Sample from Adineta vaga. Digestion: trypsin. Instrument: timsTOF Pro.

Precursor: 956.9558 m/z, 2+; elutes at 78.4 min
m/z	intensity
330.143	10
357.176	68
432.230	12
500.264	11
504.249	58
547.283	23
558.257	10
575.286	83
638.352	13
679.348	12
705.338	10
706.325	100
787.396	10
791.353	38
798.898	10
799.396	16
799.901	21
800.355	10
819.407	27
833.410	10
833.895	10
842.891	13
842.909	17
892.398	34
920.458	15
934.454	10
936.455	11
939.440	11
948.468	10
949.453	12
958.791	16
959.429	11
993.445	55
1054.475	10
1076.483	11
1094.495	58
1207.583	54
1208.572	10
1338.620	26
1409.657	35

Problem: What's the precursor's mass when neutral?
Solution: 1911.897 Da, from (m/z − 1.00728) × 2.

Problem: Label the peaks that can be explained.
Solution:
547.283 → y5
791.353 → y7
892.398 → y8
993.445 → y9
1094.495 → y10
1207.583 → y11
1338.620 → y12
1409.657 → y13
705.338 → y13++
842.891 → y15++
357.176 → b3
504.249 → b4
575.286 → b5
706.325 → b6
819.407 → b7
920.458 → b8
1076.483 → y10-H2O
833.895 → y15-H2O++
558.257 → b5-NH3

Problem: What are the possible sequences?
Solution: DIQFAMLTTTDEDGSLR - almost certain

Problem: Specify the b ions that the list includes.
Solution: b3, b4, b5, b6, b7 and b8.